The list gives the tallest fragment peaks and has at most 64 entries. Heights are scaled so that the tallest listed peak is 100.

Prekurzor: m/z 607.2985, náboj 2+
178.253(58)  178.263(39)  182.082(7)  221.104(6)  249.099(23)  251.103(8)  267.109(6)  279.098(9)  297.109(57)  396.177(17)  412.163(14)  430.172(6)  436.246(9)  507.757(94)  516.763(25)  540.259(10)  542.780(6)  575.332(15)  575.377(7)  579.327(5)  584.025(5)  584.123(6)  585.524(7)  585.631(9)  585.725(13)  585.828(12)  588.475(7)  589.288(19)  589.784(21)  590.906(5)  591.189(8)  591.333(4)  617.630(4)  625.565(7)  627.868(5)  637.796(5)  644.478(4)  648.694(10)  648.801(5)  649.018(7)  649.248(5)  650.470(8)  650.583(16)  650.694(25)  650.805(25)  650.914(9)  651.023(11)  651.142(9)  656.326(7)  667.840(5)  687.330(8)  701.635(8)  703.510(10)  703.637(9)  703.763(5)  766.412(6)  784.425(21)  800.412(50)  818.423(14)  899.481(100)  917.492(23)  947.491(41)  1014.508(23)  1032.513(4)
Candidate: EHYKFIVDY
Confidence: high
Modified residues: none
Chemical formula: C59H80N12O16
Mass error: +0.8 ppm
Intensity explained: 56%
Backbone bonds with an ion: 7 of 8
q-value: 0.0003
Protein: KIF-binding protein (KIFBP, Q96EK5)
Taxon: Homo sapiens
Stretches of unproven order: F5-I6
Assignments: 182.08 -> y1; 249.10 -> b2-H2O; 267.11 -> b2; 279.10 -> y2-H2O; 297.11 -> y2; 396.18 -> y3; 412.16 -> b3-H2O; 430.17 -> b3; 507.76 -> b8-H2O²⁺; 516.76 -> b8²⁺; 540.26 -> b4-H2O; 542.78 -> y8²⁺; 656.33 -> y5; 687.33 -> b5-H2O; 766.41 -> y6-H2O; 784.43 -> y6; 800.41 -> b6-H2O; 818.42 -> b6; 899.48 -> b7-H2O; 917.49 -> b7; 947.49 -> y7; 1014.51 -> b8-H2O; 1032.51 -> b8

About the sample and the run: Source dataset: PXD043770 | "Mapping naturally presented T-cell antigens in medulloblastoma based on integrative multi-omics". The analysed material came from Homo sapiens. Sample details: material: brain tumor tissue; clinical group: medulloblastoma; extract: HLA class I immunoprecipitation (W6/32). The peptides were measured without protease digestion. Run on Orbitrap Fusion Lumos, fragmented with CID.